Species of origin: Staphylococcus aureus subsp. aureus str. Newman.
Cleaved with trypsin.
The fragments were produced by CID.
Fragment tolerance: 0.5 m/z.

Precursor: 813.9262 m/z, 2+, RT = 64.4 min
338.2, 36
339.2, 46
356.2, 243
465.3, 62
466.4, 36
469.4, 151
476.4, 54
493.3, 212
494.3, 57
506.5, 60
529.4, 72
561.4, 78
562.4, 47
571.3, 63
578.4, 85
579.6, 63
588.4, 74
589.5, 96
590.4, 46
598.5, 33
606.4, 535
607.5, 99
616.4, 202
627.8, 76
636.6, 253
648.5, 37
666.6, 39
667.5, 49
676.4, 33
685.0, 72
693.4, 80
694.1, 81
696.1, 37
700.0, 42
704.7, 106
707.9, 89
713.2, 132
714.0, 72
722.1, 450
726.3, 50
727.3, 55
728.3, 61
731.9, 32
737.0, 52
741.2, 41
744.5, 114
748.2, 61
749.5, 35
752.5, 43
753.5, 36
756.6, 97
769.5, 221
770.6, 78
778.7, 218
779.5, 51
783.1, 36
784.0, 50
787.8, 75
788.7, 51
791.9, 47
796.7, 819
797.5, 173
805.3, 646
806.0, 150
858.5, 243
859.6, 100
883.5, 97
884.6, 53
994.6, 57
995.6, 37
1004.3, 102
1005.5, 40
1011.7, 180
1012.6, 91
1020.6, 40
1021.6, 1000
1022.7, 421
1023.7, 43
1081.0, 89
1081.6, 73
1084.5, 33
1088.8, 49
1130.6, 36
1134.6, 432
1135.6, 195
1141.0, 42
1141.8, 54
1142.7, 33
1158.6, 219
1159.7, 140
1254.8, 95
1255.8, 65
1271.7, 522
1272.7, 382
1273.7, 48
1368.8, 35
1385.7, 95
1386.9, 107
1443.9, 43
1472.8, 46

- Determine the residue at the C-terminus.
  K (lysine).

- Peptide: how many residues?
  14 residues.

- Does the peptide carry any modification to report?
  Yes. Reportable: a heavy SILAC label on K14.

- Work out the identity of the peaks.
  356.2 y3 or b4, 465.3 a5, 469.4 y4, 476.4 b5-NH3, 493.3 b5, 494.3 b5 isotope, 578.4 a6, 588.4 b6-H2O, 589.5 b6-NH3, 590.4 b6-NH3 isotope, 598.5 y5-H2O, 606.4 b6, 607.5 b6 isotope, 616.4 y5, 636.6 y10++ or b11++, 722.1 y12++, 744.5 y6, 752.5 b7-NH3, 769.5 b7, 770.6 b7 isotope, 778.7 y13++, 805.3 prec-H2O++, 858.5 y7, 859.6 y7 isotope, 883.5 b8, 884.6 b8 isotope, 994.6 b9-NH3, 995.6 b9-NH3 isotope, 1011.7 b9, 1012.6 b9 isotope, 1021.6 y8, 1022.7 y8 isotope, 1130.6 a10, 1134.6 y9, 1135.6 y9 isotope, 1158.6 b10, 1159.7 b10 isotope, 1254.8 b11-NH3 or y10-NH3, 1271.7 y10, 1272.7 y10 isotope, 1385.7 y11 or b12, 1472.8 b13

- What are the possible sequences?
  ALGNHIYNQFINSK(+8)
Probability: 99%
Not ruled out: -

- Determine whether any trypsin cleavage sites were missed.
  No missed sites.

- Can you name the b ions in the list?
  b5, b6, b7, b8, b9, b10 and b13.

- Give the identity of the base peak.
  Identity of m/z 1021.6: y8 - the last 8 residues (YNQFINSK), charge 1+.